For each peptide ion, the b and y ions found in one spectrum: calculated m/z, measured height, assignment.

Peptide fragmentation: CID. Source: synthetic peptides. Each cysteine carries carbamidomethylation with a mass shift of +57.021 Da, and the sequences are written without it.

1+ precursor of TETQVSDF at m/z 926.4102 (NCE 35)
'559.272' '100' (b5)
'761.331' '85' (b7)
'696.320' '37' (y6)
'646.304' '27' (b6)
'460.204' '19' (b4)
'595.272' '12' (y5)
'467.214' '7' (y4)
'332.145' '4' (b3)
'368.145' '2' (y3)

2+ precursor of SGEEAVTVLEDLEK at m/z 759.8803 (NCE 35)
'946.509' '100' (y8)
'746.393' '67' (y6)
'573.251' '38' (b6)
'1045.578' '34' (y9)
'633.309' '33' (y5)
'845.461' '29' (y7)
'504.266' '20' (y4)
'474.183' '16' (b5)
'1116.615' '15' (y10)
'674.299' '13' (b7)
'886.452' '13' (b9)
'1015.494' '10' (b10)
'773.368' '7' (b8)
'1372.648' '6' (b13)
'403.146' '5' (b4)
'1245.657' '5' (y11)
'274.103' '3' (b3)
'389.239' '3' (y3)
'1130.521' '3' (b11)
'1243.605' '3' (b12)
'276.155' '2' (y2)
'687.854' '2' (y12++)

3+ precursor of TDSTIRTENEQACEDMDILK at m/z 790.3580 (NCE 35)
'1023.449' '100' (y8)
'1076.996' '94' (y18++)
'1094.486' '89' (y9)
'863.418' '54' (y7)
'734.375' '44' (y6)
'926.414' '43' (y15++)
'674.347' '42' (b6)
'638.294' '41' (b11++)
'673.813' '33' (b12++)
'982.956' '26' (y16++)
'1033.480' '25' (y17++)
'1111.981' '25' (b19++)
'512.228' '22' (y8++)
'904.437' '22' (b8)
'676.297' '21' (y11++)
'1055.439' '21' (b18++)
'733.319' '19' (y12++)
'998.897' '19' (b17++)
'1147.523' '19' (b10)
'574.265' '18' (b10++)
'753.828' '17' (b13++)
'619.348' '16' (y5)
'1018.480' '16' (b9)
'1346.618' '15' (b12)
'488.308' '13' (y4)
'818.349' '13' (b14++)
'547.746' '12' (y9++)
'611.776' '12' (y10++)
'1222.544' '12' (y10)
'775.394' '11' (b7)
'1275.581' '10' (b11)
'941.383' '9' (b16++)
'260.197' '8' (y2)
'875.863' '8' (b15++)
'848.364' '7' (y14++)
'373.281' '6' (y3)
'1134.510' '5' (y19++)
'405.162' '4' (b4)
'518.246' '4' (b5)
'509.744' '3' (b9++)
'452.722' '2' (b8++)
'1351.587' '2' (y11)
'304.114' '1' (b3)
'310.178' '1' (y5++)

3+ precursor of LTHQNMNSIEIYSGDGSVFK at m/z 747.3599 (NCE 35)
'709.352' '100' (y7)
'959.447' '80' (y9)
'796.384' '75' (y8)
'584.774' '51' (b10++)
'722.848' '49' (b12++)
'766.364' '39' (b13++)
'1047.484' '36' (b19++)
'641.316' '32' (b11++)
'973.949' '27' (b18++)
'1072.531' '21' (y10)
'1039.499' '19' (b9)
'537.303' '18' (y5)
'852.388' '18' (b15++)
'1201.573' '18' (y11)
'480.257' '16' (b4)
'652.330' '15' (y6)
'520.253' '13' (b9++)
'1168.542' '13' (b10)
'758.370' '12' (y14++)
'657.832' '11' (y12++)
'880.899' '11' (b16++)
'701.348' '10' (y13++)
'924.415' '9' (b17++)
'294.181' '8' (y2)
'601.290' '8' (y11++)
'926.415' '8' (b8)
'725.340' '7' (b6)
'393.250' '5' (y3)
'794.875' '5' (b14++)
'839.383' '5' (b7)
'1281.626' '5' (b11)
'594.299' '3' (b5)
'823.890' '3' (y15++)
'1063.994' '3' (y19++)
'398.695' '2' (y8++)
'463.711' '2' (b8++)
'944.941' '1' (y17++)
'1013.470' '1' (y18++)

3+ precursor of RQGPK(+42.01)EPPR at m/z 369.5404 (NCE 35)
'305.177' '100' (b5++)
'498.267' '67' (y4)
'175.119' '31' (y1)
'411.727' '24' (y7++)
'285.167' '20' (b2)
'185.116' '18' (y3++)
'383.216' '13' (y6++)
'342.188' '9' (b3)
'738.389' '7' (b6)
'272.172' '6' (y2)
'609.347' '6' (b5)
'439.241' '4' (b4)
'249.637' '2' (y4++)
'418.225' '2' (b7++)
'668.373' '2' (y5)